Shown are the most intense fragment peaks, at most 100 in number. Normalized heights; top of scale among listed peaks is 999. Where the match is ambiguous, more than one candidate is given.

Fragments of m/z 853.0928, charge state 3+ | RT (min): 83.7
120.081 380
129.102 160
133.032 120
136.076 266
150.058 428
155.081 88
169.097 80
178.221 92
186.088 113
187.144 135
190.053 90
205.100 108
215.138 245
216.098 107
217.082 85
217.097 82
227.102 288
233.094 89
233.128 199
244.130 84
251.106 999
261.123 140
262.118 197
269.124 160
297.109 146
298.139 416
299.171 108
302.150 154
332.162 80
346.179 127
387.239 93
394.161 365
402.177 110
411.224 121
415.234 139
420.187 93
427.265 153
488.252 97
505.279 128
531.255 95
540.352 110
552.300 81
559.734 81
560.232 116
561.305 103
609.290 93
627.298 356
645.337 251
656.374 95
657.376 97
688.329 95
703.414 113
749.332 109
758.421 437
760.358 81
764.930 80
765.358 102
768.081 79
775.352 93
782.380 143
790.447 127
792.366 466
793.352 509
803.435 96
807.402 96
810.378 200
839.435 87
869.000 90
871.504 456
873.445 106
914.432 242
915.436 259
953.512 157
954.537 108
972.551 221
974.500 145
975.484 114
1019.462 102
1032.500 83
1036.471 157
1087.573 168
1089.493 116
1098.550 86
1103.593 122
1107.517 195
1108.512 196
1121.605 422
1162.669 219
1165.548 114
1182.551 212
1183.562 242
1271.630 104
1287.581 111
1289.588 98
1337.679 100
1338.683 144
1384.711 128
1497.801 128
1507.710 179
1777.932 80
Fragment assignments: 251.106 -> y2, 793.352 -> b8-NH3, 792.366 -> b8-H2O, 150.058 -> y1, 1121.605 -> y10, 298.139 -> int(PEA), 120.081 -> immonium F, 627.298 -> int(PEAITD), 136.076 -> immonium Y, 645.337 -> int(PAYKGQ), 810.378 -> b8, 262.118 -> b2, 1108.512 -> b11 13C, 1107.517 -> b11, 953.512 -> y8, 1036.471 -> b10, 427.265 -> int(KGQI), 1338.683 -> y12 13C, 782.380 -> a8, 790.447 -> y7, 346.179 -> y3-H2O, 1103.593 -> y10-H2O, 411.224 -> int(PEAI), 1089.493 -> b11-H2O, 975.484 -> y18-H2O++, 402.177 -> b4-H2O, 299.171 -> int(GQI), 561.305 -> y10++, 1337.679 -> y12, 420.187 -> b4, 233.094 -> y2-H2O, 552.300 -> y10-H2O++, 332.162 -> int(PAY)
Match: FNTGLGGYPEAITDPAYKGQILTM
Chance of being right: 0.90
Mods: none
Chemical formula: C116H177N27O36S
Calculated mass: 2556.2570 Da
Explained intensity: 45%
Cleavages seen: 11 of 23
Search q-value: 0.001
Neutral mass: 2556.257 Da
Order not fixed by the main ion series: F1-N2, T3-G4, L5-Y8, P9-E10, T13-D14, P15-A16, K18-L22

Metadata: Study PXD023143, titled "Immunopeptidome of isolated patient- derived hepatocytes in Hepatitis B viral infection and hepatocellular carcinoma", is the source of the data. Organism(s): Homo sapiens. Sample conditions: extract: HLA-I bound peptides (immunoprecipitation). These peptides were analyzed without prior protease digestion. The instrument in this experiment was Orbitrap Fusion Lumos; ions were fragmented by HCD.